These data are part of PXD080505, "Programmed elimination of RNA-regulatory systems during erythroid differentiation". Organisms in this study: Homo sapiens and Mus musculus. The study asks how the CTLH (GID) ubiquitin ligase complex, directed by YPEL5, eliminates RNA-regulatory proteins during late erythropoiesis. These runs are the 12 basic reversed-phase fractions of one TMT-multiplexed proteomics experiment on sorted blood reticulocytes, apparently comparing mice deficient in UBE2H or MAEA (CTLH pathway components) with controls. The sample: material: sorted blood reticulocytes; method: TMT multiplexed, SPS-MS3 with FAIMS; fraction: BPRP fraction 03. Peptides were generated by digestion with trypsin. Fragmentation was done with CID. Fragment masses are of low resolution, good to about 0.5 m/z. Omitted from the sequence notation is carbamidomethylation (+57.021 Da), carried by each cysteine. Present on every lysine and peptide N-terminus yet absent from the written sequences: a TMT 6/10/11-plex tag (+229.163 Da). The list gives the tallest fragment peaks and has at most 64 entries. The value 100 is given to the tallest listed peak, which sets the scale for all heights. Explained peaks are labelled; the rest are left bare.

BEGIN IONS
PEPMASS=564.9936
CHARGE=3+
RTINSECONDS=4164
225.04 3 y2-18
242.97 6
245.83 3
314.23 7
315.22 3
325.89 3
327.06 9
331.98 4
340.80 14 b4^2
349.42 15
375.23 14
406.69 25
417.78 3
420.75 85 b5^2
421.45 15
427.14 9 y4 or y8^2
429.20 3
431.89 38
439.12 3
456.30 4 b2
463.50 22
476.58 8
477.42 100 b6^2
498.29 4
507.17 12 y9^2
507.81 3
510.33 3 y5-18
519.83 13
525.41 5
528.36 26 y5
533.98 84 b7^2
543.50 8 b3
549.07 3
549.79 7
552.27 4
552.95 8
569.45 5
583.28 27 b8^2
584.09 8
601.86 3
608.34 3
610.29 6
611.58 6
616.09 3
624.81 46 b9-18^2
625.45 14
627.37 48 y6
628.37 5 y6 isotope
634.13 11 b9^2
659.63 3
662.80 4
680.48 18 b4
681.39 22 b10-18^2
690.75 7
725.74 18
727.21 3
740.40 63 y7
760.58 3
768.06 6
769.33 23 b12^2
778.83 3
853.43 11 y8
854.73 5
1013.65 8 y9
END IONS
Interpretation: LLSHCLLVTLASH 99%
PTMs: only the fixed ones
Intensity explained: 66%
Cleavages seen: 9 of 12
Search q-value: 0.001
Measured neutral mass: 1691.959 Da
Order not shown by the fragments: L1-L2, L10-S12